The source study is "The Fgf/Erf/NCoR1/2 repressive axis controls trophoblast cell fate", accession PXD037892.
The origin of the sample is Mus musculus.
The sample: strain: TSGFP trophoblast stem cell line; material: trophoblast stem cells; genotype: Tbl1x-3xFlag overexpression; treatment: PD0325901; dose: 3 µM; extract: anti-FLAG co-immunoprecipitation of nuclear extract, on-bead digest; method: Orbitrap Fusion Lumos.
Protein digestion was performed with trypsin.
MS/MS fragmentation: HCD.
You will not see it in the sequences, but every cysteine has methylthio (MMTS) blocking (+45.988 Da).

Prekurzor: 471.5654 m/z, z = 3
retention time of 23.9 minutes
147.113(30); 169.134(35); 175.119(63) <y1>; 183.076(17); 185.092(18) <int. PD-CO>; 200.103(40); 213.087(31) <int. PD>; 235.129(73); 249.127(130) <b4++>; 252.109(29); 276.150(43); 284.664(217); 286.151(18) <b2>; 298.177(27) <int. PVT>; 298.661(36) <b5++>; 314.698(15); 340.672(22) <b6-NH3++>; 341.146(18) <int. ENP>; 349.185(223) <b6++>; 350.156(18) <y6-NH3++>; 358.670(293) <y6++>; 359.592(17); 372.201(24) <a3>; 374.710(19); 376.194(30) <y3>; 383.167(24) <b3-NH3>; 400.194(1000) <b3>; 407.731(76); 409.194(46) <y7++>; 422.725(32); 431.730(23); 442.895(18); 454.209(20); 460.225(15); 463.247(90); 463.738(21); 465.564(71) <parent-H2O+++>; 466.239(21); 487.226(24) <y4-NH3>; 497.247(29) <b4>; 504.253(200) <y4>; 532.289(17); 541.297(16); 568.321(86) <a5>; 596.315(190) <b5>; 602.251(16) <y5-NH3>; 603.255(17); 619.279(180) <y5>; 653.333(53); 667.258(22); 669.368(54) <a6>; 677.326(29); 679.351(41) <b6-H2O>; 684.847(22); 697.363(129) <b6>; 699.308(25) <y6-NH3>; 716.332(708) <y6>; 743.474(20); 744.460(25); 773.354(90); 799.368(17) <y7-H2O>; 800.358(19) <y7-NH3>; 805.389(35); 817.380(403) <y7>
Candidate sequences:
1. RENPVTPDQNSR [confident, 99%]
Theoretical neutral mass: 1411.6804 Da
Precursor error: -4.3 ppm
Share of listed intensity explained: 78%
Backbone bonds with an ion: 9 of 11
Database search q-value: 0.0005
Organism: Mus musculus
Observed mass: 1411.674 Da
Residues whose order the peaks leave open: R1-E2, N10-S11